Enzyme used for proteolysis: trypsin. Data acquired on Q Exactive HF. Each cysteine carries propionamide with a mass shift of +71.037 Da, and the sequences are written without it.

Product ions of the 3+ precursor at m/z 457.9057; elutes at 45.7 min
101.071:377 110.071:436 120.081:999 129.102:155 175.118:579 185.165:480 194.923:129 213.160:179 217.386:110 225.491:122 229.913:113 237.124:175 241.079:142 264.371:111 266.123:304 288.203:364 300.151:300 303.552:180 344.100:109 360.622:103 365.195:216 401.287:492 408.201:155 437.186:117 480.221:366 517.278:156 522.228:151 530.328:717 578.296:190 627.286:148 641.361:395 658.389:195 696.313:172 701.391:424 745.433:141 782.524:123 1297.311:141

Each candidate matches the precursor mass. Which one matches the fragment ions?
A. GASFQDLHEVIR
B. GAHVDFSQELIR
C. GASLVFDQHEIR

The answer is B. A count of matched b and y ions gives 2 for A, 10 for B and 2 for C.

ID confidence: 0.99
Marked peaks: a2 (101.071), imm. H (110.071), imm. F (120.081), y1 (175.118), b3 (266.123), y2 (288.203), b4 (365.195), y3 (401.287), b5 (480.221), y4 (530.328), b6 (627.286), y5-NH3 (641.361), y5 (658.389), b7-H2O (696.313), y6 (745.433)